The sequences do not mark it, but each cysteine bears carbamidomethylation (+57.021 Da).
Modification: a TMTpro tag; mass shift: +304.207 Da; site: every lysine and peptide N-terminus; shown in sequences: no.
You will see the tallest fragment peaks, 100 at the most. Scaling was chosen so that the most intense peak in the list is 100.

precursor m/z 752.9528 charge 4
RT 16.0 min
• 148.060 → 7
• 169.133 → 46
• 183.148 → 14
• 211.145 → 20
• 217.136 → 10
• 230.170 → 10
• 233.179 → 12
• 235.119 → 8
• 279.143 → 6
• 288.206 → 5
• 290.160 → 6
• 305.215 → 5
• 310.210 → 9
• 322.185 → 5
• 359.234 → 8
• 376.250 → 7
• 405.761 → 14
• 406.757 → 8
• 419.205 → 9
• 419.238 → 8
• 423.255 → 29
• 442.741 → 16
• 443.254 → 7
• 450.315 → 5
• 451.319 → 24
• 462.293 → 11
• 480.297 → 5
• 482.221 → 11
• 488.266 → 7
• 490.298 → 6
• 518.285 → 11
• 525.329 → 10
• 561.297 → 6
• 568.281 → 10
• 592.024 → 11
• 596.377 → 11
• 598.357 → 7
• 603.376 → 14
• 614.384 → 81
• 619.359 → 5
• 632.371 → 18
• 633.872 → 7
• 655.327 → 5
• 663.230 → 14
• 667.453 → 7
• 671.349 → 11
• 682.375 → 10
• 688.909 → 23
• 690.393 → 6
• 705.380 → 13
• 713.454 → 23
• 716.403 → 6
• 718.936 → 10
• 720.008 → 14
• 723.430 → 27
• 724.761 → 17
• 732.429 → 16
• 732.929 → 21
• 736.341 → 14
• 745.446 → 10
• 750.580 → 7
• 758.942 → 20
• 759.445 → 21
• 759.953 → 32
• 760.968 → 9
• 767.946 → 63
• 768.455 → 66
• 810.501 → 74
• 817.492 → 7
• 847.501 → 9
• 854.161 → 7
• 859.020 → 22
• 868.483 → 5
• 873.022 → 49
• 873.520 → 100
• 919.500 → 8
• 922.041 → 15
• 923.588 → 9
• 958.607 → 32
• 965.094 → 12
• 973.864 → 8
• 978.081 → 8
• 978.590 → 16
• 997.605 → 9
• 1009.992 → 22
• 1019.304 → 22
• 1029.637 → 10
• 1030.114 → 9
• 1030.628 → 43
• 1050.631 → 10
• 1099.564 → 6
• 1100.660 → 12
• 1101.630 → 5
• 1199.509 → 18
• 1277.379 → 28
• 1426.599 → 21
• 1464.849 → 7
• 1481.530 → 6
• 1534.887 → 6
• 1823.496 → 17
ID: ANLLEIAPHLSAPLPIMLPVYK
Probability: 99%
Mods: only the fixed ones
Chemical formula: C130[13C]14H236N28[15N]4O34S
Calculated mass: 3007.7794 Da
Precursor mass error: +0.9 ppm
Matched intensity: 46%
Cleavages seen: 15 of 21
Precursor neutral mass: 3007.782 Da
Order taken from the database: L4-A7, P8-H9, P13-L14, P15-I16
Identified fragments:
y1 451.319
y2 614.384
y3 713.454
y4 810.501
y4++ 405.761
y5 923.588
y5++ 462.293
y13++ 873.520
b1 376.250
b2 490.298
b3 603.376
b7 1029.637
b9++ 632.371
b10++ 688.909
b11++ 732.429
b12 1534.887
b12++ 767.946
b14++ 873.022
b16++ 978.081
b11-H2O++ 723.430
b12-H2O++ 758.942
b12-NH3++ 759.445
PL-CO internal 183.148
PL internal 211.145
PH internal 235.119
LPV internal 310.210
IAPH internal 419.238
whole tag 305.215
b11++ M+1 732.929
b12-NH3++ M+1 759.953
b16++ M+1 978.590

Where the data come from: Source organism: Homo sapiens. The sample: run type: fraction series; material: spinal cord tissue; extract: high-pH reversed-phase peptide fraction; fraction: 60. Proteins were subjected to digestion with trypsin. Acquisition details: instrument Orbitrap Astral, fragmentation HCD.